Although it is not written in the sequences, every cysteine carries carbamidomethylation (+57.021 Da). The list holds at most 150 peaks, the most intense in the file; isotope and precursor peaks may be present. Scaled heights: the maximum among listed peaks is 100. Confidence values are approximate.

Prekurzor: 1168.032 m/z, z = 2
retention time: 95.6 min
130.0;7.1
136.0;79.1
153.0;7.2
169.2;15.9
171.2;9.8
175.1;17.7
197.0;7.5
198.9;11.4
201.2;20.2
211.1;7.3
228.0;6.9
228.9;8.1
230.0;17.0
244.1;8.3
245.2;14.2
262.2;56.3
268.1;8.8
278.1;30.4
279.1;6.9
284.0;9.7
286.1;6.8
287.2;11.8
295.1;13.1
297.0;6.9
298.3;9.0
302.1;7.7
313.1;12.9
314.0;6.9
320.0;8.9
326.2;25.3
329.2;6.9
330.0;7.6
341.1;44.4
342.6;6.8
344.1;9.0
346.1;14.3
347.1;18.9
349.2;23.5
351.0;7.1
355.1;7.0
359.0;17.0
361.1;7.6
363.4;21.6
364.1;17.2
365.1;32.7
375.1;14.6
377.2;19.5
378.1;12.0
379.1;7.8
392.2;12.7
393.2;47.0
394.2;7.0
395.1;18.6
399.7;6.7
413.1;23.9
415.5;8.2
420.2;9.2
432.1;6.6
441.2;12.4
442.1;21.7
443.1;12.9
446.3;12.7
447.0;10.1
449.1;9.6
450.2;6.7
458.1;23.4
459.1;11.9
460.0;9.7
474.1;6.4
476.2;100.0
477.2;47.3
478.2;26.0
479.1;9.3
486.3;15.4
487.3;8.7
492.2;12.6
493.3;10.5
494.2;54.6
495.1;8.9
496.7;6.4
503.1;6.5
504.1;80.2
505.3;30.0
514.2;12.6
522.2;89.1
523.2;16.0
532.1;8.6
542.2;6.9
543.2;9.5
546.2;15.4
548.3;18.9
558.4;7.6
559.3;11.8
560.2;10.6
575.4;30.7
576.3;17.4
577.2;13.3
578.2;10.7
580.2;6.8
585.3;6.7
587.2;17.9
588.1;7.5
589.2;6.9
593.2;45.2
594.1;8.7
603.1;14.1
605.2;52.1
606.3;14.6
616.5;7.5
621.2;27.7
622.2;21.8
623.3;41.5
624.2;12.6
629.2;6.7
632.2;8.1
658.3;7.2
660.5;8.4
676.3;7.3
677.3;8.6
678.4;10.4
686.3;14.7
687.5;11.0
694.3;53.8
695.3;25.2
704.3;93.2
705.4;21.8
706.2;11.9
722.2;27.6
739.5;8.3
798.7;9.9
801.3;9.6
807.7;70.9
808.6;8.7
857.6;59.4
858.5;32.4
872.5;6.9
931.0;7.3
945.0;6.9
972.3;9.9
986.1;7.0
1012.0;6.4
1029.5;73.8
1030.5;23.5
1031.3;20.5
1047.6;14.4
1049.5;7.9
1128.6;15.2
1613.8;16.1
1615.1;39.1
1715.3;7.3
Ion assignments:
- b7-H2O, 704.3
- y4 or b5, 522.2
- b5-H2O, 504.1
- imm Y, 136.0
- y9, 1029.5
- y14^2, 807.7
- y7, 857.6
- y2, 262.2
- a5, 494.2
- y6, 694.3
- a6, 593.2
- b4-H2O, 341.1
- y5, 623.3
- y7+i, 858.5
- b5-H2O+i, 505.3
- b6, 621.2
- b7, 722.2
- y6+i, 695.3
- y9+i, 1030.5
- b7-H2O+i, 705.4
- y1, 175.1
- b4, 359.0
- y14, 1613.8
- y10, 1128.6
- y3, 375.1
- b10, 1047.6
- b2 or y2-NH3, 245.2
- b6-H2O, 603.1
- y5+i, 624.2
- y8, 972.3
- b3-H2O, 284.0
- b8-H2O, 801.3
- y6-NH3, 677.3
- y2-H2O, 244.1
- b3, 302.1
- y6-H2O, 676.3
Top candidate: EDGGYVTPVECVGDYATFISR
Conf.: moderate
Lower-ranked matches: EDGGYVTPVECVGDYAFTISR (very weak)
The order of two neighbouring residues is in doubt.
Precursor neutral mass: 2334.049 Da

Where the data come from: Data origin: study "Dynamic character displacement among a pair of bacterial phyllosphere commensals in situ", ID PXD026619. The study's record names Rhizobium sp. Leaf68 and Sphingomonas sp. Leaf257. The proteins had been digested by trypsin. Run on Orbitrap Fusion, fragmented with HCD. MS2 resolution: low (0.5 m/z tolerance).